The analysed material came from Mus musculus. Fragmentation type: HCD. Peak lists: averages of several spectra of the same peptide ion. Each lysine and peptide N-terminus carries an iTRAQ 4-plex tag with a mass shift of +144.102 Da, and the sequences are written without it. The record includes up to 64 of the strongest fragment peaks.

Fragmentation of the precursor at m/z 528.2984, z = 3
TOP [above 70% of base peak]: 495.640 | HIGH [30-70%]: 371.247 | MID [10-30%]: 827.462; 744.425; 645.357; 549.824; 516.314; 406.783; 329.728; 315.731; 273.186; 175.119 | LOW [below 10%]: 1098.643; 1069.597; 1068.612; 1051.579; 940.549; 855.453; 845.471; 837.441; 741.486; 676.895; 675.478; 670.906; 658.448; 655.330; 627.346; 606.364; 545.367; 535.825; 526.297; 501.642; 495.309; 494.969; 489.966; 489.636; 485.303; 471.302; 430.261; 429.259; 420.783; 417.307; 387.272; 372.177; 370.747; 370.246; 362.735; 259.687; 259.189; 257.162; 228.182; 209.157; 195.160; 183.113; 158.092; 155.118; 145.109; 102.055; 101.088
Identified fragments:
m/z 175.119: y1 +R
m/z 387.272: y3 +LV
m/z 516.314: y4 +E
m/z 645.357: y5 +E
m/z 744.425: y6 +V
m/z 417.307: b1 +K
m/z 209.157: b1++
m/z 545.367: b2 +Q
m/z 273.186: b2++
m/z 658.448: b3 +I
m/z 329.728: b3++
m/z 158.092: y1-NH3
m/z 257.162: y2-NH3
m/z 370.246: y3-NH3
m/z 627.346: y5-H2O
m/z 827.462: y7-H3PO4
m/z 940.549: y8-H3PO4
m/z 1068.612: y9-H3PO4
m/z 741.486: b4-H3PO4
m/z 371.247: b4-H3PO4++
m/z 420.783: b5-H3PO4++
m/z 485.303: b6-H3PO4++
m/z 1098.643: b7-H3PO4
m/z 549.824: b7-H3PO4++
m/z 606.364: b8-H3PO4++
m/z 495.640: precursor-H3PO4+++
m/z 372.177: internal-EEL
m/z 102.055: imm(E)
m/z 145.109: intact tag
Hits: {"KQIT(ph)VEELVR": 0.99}
Modified residues: phosphorylation on T4
Formula: C61[13C]6H120N17[15N]2O22P
Calculated mass: 1581.8735 Da
Matched intensity: 72%
Protein's organism: Mus musculus
Stretches of unproven order: L8-V9